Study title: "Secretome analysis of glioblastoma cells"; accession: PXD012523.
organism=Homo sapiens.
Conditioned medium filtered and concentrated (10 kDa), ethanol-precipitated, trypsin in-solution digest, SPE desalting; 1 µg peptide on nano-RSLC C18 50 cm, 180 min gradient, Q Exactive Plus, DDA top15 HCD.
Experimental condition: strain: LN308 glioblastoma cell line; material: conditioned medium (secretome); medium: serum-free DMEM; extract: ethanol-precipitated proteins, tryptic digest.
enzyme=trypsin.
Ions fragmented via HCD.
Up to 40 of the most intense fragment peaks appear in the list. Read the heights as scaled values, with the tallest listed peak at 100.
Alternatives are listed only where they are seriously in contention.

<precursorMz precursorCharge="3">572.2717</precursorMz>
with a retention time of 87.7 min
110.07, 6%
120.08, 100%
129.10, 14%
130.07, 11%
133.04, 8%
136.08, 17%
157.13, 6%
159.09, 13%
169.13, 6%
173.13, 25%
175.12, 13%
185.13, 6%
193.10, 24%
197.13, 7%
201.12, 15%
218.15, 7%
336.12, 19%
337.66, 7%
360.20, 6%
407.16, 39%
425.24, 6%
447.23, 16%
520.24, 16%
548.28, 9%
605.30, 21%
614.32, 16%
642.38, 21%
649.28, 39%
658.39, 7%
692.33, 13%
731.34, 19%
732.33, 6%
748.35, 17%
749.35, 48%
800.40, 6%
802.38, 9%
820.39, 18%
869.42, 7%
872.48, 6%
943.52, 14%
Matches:
#1 (cam)-YDALEVFAGSGTSGQR (75%)
Neutral mass: 1713.793 Da
Annotated peaks: 175.12 is y1 +R, 360.20 is y3 +GQ, 447.23 is y4 +S, 548.28 is y5 +T, 605.30 is y6 +G, 692.33 is y7 +S, 749.35 is y8 +G, 820.39 is y9 +A, 336.12 is b2 +(cam)-YD, 407.16 is b3 +A, 520.24 is b4 +L, 649.28 is b5 +E, 748.35 is b6 +V, 337.66 is y7-H2O^2+, 731.34 is y8-H2O, 732.33 is y8-NH3, 802.38 is y9-H2O, 193.10 is a1, 157.13 is int AL-CO, 185.13 is int AL, 120.08 is Imm-F, 136.08 is Imm-Y